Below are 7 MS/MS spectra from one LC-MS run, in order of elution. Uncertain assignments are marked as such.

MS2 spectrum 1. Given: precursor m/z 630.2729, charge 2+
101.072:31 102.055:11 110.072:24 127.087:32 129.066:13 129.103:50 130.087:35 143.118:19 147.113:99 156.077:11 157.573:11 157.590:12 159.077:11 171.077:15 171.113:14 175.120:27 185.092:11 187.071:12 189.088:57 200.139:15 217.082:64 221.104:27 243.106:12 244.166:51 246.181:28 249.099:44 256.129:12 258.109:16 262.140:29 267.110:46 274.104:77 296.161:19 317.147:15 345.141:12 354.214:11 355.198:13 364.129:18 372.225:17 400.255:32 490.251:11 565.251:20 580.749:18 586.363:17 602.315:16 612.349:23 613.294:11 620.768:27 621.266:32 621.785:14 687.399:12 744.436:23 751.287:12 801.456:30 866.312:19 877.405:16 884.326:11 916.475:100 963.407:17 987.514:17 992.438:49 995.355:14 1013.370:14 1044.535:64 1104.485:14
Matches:
1) EHDC[+57.0215]NLDEVK with an M+1 precursor (very strong, 99%)
Modifications: carbamidomethylation on C4; Intensity explained: 35%; Protein match: Retinoblastoma-associated protein (RB1, Q90600); Neutral mass: 1258.531 Da (M+1 peak)
Assigned peaks:
101.072 31 ?
102.055 11 a1
110.072 24 Imm-H
127.087 32 ?
129.066 13 ?
129.103 50 y1-H2O
130.087 35 y1-NH3
143.118 19 ?
147.113 99 y1
156.077 11 ?
157.573 11 ?
157.590 12 ?
159.077 11 ?
171.077 15 ?
171.113 14 ?
175.120 27 ?
185.092 11 ?
187.071 12 ?
189.088 57 ?
200.139 15 ?
217.082 64 ?
221.104 27 ?
243.106 12 ?
244.166 51 ?
246.181 28 y2
249.099 44 b2-H2O
256.129 12 ?
258.109 16 ?
262.140 29 ?
267.110 46 b2
274.104 77 ?
296.161 19 ?
317.147 15 ?
345.141 12 ?
354.214 11 ?
355.198 13 ?
364.129 18 b3-H2O
372.225 17 ?
400.255 32 ?
490.251 11 y4
565.251 20 y9^2
580.749 18 ?
586.363 17 ?
602.315 16 ?
612.349 23 ?
613.294 11 ?
620.768 27 prec-H2O^2
621.266 32 prec-NH3^2
621.785 14 ?
687.399 12 ?
744.436 23 ?
751.287 12 b6-H2O
801.456 30 ?
866.312 19 b7-H2O
877.405 16 y7
884.326 11 b7
916.475 100 ?
963.407 17 ?
987.514 17 ?
992.438 49 y8
995.355 14 b8-H2O
1013.370 14 b8
1044.535 64 ?
1104.485 14 ?

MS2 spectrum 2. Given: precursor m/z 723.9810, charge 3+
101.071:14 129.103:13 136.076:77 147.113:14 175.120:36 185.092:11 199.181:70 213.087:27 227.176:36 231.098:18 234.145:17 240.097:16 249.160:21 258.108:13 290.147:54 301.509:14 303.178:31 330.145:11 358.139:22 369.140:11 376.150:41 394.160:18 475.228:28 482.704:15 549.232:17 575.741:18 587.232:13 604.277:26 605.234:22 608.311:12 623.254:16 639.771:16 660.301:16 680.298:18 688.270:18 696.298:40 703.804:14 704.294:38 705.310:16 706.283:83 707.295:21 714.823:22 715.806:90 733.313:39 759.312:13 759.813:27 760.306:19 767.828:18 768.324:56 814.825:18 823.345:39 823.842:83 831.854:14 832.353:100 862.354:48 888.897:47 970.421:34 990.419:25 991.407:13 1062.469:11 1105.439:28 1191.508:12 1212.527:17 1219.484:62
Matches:
1) ETYIQQEQGESSNDRN[+0.9840]DR (strong, 95%)
Modifications: deamidation on N16; Intensity explained: 43%; Protein match: DIS3 homolog, exosome endoribonuclease and 3'-5' exoribonuclease (DIS3, A0A8V0X405); Neutral mass: 2168.921 Da
Assigned peaks:
101.071 14 Imm-Q
129.103 13 ?
136.076 77 Imm-Y
147.113 14 ?
175.120 36 y1
185.092 11 ?
199.181 70 ?
213.087 27 b2-H2O
227.176 36 ?
231.098 18 b2
234.145 17 ?
240.097 16 int. QE-H2O
249.160 21 ?
258.108 13 int. QE
290.147 54 y2
301.509 14 ?
303.178 31 ?
330.145 11 y5-NH3^2
358.139 22 ?
369.140 11 ?
376.150 41 b3-H2O
394.160 18 b3
475.228 28 ?
482.704 15 y8^2
549.232 17 ?
575.741 18 y10^2
587.232 13 ?
604.277 26 ?
605.234 22 ?
608.311 12 ?
623.254 16 ?
639.771 16 y11^2
660.301 16 ?
680.298 18 ?
688.270 18 ?
696.298 40 ?
703.804 14 ?
704.294 38 y12^2
705.310 16 ?
706.283 83 ?
707.295 21 ?
714.823 22 ?
715.806 90 ?
733.313 39 ?
759.312 13 y13-H2O^2
759.813 27 y13-NH3^2
760.306 19 ?
767.828 18 ?
768.324 56 y13^2
814.825 18 ?
823.345 39 y14-H2O^2
823.842 83 y14-NH3^2
831.854 14 ?
832.353 100 y14^2
862.354 48 ?
888.897 47 y15^2
970.421 34 y16^2
990.419 25 ?
991.407 13 ?
1062.469 11 ?
1105.439 28 ?
1191.508 12 ?
1212.527 17 ?
1219.484 62 ?

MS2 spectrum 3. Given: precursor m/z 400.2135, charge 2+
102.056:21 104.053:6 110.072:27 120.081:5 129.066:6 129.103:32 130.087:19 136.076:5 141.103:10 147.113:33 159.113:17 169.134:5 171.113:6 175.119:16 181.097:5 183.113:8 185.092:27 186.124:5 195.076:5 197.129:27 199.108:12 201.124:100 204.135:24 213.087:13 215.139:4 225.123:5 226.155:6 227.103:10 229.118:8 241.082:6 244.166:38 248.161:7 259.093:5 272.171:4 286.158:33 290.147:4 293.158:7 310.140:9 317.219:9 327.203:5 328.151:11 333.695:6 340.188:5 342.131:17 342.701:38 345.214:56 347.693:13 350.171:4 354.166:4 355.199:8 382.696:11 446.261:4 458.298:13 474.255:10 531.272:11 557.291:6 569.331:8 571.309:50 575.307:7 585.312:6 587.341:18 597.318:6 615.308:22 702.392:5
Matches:
1) TE[-18.0106]EITPK (weak, 55%)
2) T[-18.0106]EEITPK (very weak, 35%)
Neutral mass: 798.412 Da
Assigned peaks (best match):
102.056 21 Imm-E
104.053 6 ?
110.072 27 ?
120.081 5 ?
129.066 6 ?
129.103 32 y1-H2O
130.087 19 y1-NH3
136.076 5 ?
141.103 10 ?
147.113 33 y1
159.113 17 ?
169.134 5 ?
171.113 6 ?
175.119 16 ?
181.097 5 ?
183.113 8 ?
185.092 27 a2
186.124 5 ?
195.076 5 b2-H2O
197.129 27 ?
199.108 12 ?
201.124 100 ?
204.135 24 ?
213.087 13 b2
215.139 4 ?
225.123 5 ?
226.155 6 y2-H2O
227.103 10 ?
229.118 8 ?
241.082 6 ?
244.166 38 y2
248.161 7 ?
259.093 5 ?
272.171 4 ?
286.158 33 ?
290.147 4 ?
293.158 7 ?
310.140 9 ?
317.219 9 ?
327.203 5 y3-H2O
328.151 11 ?
333.695 6 ?
340.188 5 ?
342.131 17 b3
342.701 38 ?
345.214 56 y3
347.693 13 ?
350.171 4 ?
354.166 4 int. E[-18.0106]EI
355.199 8 ?
382.696 11 ?
446.261 4 ?
458.298 13 y4
474.255 10 ?
531.272 11 ?
557.291 6 ?
569.331 8 y5-H2O
571.309 50 ?
575.307 7 ?
585.312 6 ?
587.341 18 y5
597.318 6 ?
615.308 22 ?
702.392 5 ?

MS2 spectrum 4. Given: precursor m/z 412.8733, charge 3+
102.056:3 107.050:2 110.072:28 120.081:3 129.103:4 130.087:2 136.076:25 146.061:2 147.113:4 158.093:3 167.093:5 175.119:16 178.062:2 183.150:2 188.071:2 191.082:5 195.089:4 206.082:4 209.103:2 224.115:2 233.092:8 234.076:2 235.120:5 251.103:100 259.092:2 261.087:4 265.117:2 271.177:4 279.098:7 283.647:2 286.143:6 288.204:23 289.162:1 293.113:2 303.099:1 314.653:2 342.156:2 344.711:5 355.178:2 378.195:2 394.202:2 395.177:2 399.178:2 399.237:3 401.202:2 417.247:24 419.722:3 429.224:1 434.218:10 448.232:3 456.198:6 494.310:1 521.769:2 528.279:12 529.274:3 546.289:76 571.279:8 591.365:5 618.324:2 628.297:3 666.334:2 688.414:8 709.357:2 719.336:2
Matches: no confident match
Neutral mass: 1235.598 Da

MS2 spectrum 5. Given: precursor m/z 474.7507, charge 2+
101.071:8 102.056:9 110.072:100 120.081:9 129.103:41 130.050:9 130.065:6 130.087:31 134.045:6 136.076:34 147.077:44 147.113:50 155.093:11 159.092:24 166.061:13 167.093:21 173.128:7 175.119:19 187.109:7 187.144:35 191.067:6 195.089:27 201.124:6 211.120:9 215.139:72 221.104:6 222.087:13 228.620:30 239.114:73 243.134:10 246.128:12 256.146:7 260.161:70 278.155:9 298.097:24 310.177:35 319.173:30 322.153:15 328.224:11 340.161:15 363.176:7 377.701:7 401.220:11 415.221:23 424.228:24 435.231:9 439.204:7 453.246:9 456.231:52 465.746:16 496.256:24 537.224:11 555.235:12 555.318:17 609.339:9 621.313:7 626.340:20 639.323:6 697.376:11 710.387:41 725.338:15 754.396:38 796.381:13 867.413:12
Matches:
1) THTIWYK (very strong, 99%)
Modifications: none; Intensity explained: 53%; Neutral mass: 947.487 Da
Assigned peaks:
101.071 8 ?
102.056 9 ?
110.072 100 Imm-H
120.081 9 ?
129.103 41 y1-H2O
130.050 9 ?
130.065 6 ?
130.087 31 y1-NH3
134.045 6 ?
136.076 34 Imm-Y
147.077 44 ?
147.113 50 y1
155.093 11 ?
159.092 24 Imm-W
166.061 13 ?
167.093 21 ?
173.128 7 ?
175.119 19 ?
187.109 7 ?
187.144 35 int. TI-CO
191.067 6 ?
195.089 27 ?
201.124 6 ?
211.120 9 a2
215.139 72 int. TI
221.104 6 b2-H2O
222.087 13 ?
228.620 30 ?
239.114 73 b2
243.134 10 ?
246.128 12 ?
256.146 7 ?
260.161 70 ?
278.155 9 ?
298.097 24 ?
310.177 35 y2
319.173 30 ?
322.153 15 b3-H2O
328.224 11 ?
340.161 15 b3
363.176 7 ?
377.701 7 ?
401.220 11 int. TIW
415.221 23 y6-H2O^2
424.228 24 y6^2
435.231 9 b4-H2O
439.204 7 ?
453.246 9 b4
456.231 52 ?
465.746 16 prec-H2O^2
496.256 24 y3
537.224 11 ?
555.235 12 ?
555.318 17 ?
609.339 9 y4
621.313 7 b5-H2O
626.340 20 ?
639.323 6 b5
697.376 11 ?
710.387 41 y5
725.338 15 ?
754.396 38 ?
796.381 13 ?
867.413 12 ?

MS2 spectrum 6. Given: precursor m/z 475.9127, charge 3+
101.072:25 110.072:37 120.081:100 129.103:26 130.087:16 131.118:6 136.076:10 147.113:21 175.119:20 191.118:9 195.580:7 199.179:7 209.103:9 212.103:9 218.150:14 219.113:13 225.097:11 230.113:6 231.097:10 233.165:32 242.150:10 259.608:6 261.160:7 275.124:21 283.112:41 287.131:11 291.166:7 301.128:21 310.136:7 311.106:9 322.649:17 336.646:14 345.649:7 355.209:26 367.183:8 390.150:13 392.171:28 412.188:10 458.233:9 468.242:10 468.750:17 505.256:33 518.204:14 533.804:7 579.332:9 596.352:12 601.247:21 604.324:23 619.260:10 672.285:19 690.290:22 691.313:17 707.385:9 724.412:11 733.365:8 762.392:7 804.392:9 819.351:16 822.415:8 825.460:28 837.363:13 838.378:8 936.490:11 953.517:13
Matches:
1) SHPLTQSAVLGC[+57.0215]R (very strong, 99%)
Modifications: carbamidomethylation on C12; Intensity explained: 21%; Protein match: Essential for reactive oxygen species protein (CYBC1, A0A8V1AM90); Neutral mass: 1424.716 Da
Assigned peaks:
101.072 25 Imm-Q
110.072 37 Imm-H
120.081 100 ?
129.103 26 ?
130.087 16 ?
131.118 6 ?
136.076 10 ?
147.113 21 ?
175.119 20 y1
191.118 9 ?
195.580 7 ?
199.179 7 ?
209.103 9 ?
212.103 9 ?
218.150 14 ?
219.113 13 ?
225.097 11 b2
230.113 6 ?
231.097 10 ?
233.165 32 ?
242.150 10 ?
259.608 6 ?
261.160 7 ?
275.124 21 ?
283.112 41 ?
287.131 11 ?
291.166 7 ?
301.128 21 ?
310.136 7 ?
311.106 9 ?
322.649 17 ?
336.646 14 ?
345.649 7 ?
355.209 26 ?
367.183 8 b7-H2O^2
390.150 13 ?
392.171 28 y3
412.188 10 ?
458.233 9 ?
468.242 10 ?
468.750 17 ?
505.256 33 y4
518.204 14 ?
533.804 7 ?
579.332 9 ?
596.352 12 ?
601.247 21 ?
604.324 23 y5
619.260 10 ?
672.285 19 ?
690.290 22 ?
691.313 17 ?
707.385 9 ?
724.412 11 ?
733.365 8 b7-H2O
762.392 7 y7
804.392 9 ?
819.351 16 ?
822.415 8 b8
825.460 28 ?
837.363 13 ?
838.378 8 ?
936.490 11 ?
953.517 13 ?

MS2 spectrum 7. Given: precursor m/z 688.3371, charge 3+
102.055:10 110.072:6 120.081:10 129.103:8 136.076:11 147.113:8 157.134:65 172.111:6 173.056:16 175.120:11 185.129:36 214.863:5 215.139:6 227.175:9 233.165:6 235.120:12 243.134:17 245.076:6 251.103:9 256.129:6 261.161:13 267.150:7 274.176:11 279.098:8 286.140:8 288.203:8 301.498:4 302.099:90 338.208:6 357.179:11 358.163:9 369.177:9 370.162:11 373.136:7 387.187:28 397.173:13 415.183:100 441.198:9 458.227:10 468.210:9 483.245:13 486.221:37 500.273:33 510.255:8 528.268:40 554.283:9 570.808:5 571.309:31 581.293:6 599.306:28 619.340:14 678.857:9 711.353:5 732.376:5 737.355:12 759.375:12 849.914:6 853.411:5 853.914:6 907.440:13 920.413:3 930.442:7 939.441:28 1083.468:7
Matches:
1) ALGDTSPHQAM[+15.9949]QEYVATVK with an M+1 precursor (weak, 45%)
2) none of these (weak, 55%)
Neutral mass: 2061.989 Da (M+1 peak)
Assigned peaks:
102.055 10 Imm-E
110.072 6 Imm-H
120.081 10 ?
129.103 8 y1-H2O
136.076 11 Imm-Y
147.113 8 y1
157.134 65 a2
172.111 6 ?
173.056 16 ?
175.120 11 ?
185.129 36 b2
214.863 5 ?
215.139 6 ?
227.175 9 ?
233.165 6 ?
235.120 12 ?
243.134 17 ?
245.076 6 ?
251.103 9 ?
256.129 6 ?
261.161 13 ?
267.150 7 ?
274.176 11 ?
279.098 8 ?
286.140 8 int. LGD
288.203 8 ?
301.498 4 ?
302.099 90 ?
338.208 6 ?
357.179 11 b4
358.163 9 ?
369.177 9 ?
370.162 11 ?
373.136 7 ?
387.187 28 int. LGDT
397.173 13 ?
415.183 100 ?
441.198 9 ?
458.227 10 b5
468.210 9 ?
483.245 13 ?
486.221 37 ?
500.273 33 ?
510.255 8 ?
528.268 40 ?
554.283 9 ?
570.808 5 ?
571.309 31 ?
581.293 6 ?
599.306 28 ?
619.340 14 ?
678.857 9 ?
711.353 5 ?
732.376 5 ?
737.355 12 ?
759.375 12 y13^2
849.914 6 ?
853.411 5 y15^2
853.914 6 y15^2+i
907.440 13 b9
920.413 3 ?
930.442 7 y17-H2O^2
939.441 28 y17^2
1083.468 7 ?

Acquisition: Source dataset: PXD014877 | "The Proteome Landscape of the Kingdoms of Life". Recorded for this sample: organism: Gallus gallus; fraction: high-pH fraction 7. The protease used was trypsin. Acquisition: HCD on Q Exactive.